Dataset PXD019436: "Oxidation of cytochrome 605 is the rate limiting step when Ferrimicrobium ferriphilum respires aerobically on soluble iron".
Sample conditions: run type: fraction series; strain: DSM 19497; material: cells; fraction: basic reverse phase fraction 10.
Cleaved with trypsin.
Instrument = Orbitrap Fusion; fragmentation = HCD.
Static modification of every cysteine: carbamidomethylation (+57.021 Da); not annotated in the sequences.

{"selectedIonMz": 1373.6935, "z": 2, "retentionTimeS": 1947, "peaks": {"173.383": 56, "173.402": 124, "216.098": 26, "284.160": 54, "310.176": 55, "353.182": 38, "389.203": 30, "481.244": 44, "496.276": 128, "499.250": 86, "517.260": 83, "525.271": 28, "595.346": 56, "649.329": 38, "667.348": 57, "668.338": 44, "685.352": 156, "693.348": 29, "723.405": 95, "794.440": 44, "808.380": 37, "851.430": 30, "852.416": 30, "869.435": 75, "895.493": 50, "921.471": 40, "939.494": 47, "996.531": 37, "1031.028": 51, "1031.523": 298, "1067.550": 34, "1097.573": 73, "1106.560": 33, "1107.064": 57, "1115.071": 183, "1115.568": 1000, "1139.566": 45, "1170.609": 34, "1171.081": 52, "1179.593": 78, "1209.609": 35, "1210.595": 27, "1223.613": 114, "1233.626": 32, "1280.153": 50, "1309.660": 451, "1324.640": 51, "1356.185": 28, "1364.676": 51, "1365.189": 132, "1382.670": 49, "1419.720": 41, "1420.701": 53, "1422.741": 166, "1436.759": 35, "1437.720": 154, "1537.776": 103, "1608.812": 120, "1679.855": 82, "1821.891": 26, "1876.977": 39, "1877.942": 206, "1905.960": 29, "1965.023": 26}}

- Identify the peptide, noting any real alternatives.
  1. TSLSQPAPSPTAAN(deam)LPDTTTAGAVSVYK 0.99

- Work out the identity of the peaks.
  216.098  internal SQ
284.160  b3-18
310.176  y2
353.182  internal PAPS
389.203  b4
496.276  y4
499.250  b5-18
517.260  b5
595.346  y5
667.348  b7-18
685.352  b7
723.405  y7
794.440  y8
851.430  b9-18
852.416  b9-17
869.435  b9
895.493  y9
996.531  y10
1031.523  y21(2+)
1067.550  b11
1097.573  y11
1106.560  y23-18(2+)
1107.064  y23-17(2+)
1115.568  y23(2+)
1171.081  y24-17(2+)
1179.593  y24(2+)
1209.609  b13
1309.660  y13
1324.640  b14
1364.676  parent-18(2+)
1365.189  parent-17(2+)
1419.720  b15-18
1420.701  b15-17
1422.741  y14
1437.720  b15
1537.776  y15
1608.812  y16
1679.855  y17
1877.942  y19